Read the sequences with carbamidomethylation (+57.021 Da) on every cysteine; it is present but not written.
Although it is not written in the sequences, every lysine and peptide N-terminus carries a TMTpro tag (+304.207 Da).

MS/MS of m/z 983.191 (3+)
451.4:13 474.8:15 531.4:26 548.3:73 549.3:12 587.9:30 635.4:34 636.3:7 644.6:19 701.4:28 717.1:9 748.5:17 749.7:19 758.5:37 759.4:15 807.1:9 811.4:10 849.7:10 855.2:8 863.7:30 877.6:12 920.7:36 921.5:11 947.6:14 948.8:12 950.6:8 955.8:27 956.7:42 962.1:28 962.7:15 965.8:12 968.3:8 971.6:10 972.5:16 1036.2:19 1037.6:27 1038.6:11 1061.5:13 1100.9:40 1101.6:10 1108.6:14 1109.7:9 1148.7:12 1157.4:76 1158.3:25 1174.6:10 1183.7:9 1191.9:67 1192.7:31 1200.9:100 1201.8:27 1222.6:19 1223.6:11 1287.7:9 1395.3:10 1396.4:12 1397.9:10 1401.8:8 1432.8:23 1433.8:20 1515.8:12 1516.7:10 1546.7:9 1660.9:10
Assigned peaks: 451.4 y1; 548.3 y2; 635.4 y3; 748.5 y4; 877.6 y5; 1037.6 y6; 1108.6 y7; 1222.6 y8; 1432.8 y10; 717.1 y10 2+; 1660.9 y12; 811.4 b5; 474.8 b6 2+; 1061.5 b7; 1174.6 b8; 587.9 b8 2+; 1287.7 b9; 644.6 b9 2+; 1401.8 b10; 701.4 b10 2+; 1515.8 b11; 758.5 b11 2+; 807.1 b12 2+; 863.7 b13 2+; 920.7 b14 2+; 1036.2 b16 2+; 1100.9 b17 2+; 1157.4 b18 2+; 1200.9 b19 2+; 855.2 b13-NH3 2+; 1191.9 b19-H2O 2+; 531.4 y2-NH3 or b7 2+; 549.3 y2 isotope; 636.3 y3 isotope; 1038.6 y6 isotope; 1109.7 y7 isotope; 1223.6 y8 isotope; 1433.8 y10 isotope; 1516.7 b11 isotope
Candidate peptides: {"TSSACHILINNPINACELSPK": "very strong"}
Chemical formula: C114[13C]14H213N31[15N]4O39S2
Calculated monoisotopic mass: 2946.5552 Da
Share of listed intensity explained: 70%
Cleavages seen: 16 of 20
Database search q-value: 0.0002
Protein's organism: Homo sapiens
Observed mass: 2946.551 Da
Residues whose order the peaks leave open: T1-C5

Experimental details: Biological source: Homo sapiens. Sample conditions: strain: HEK293A; material: cells; extract: streptavidin pulldown of biotinylated proteins; multiplexed conditions: Galphaq(Q209L)-TurboID, Galphaq(wild type)-TurboID, TurboID-CaaX control. Proteins were proteolysed with trypsin. For these measurements the instrument was Orbitrap Fusion and fragmentation was done by CID. Low-resolution MS/MS; allow 0.5 m/z on fragment masses.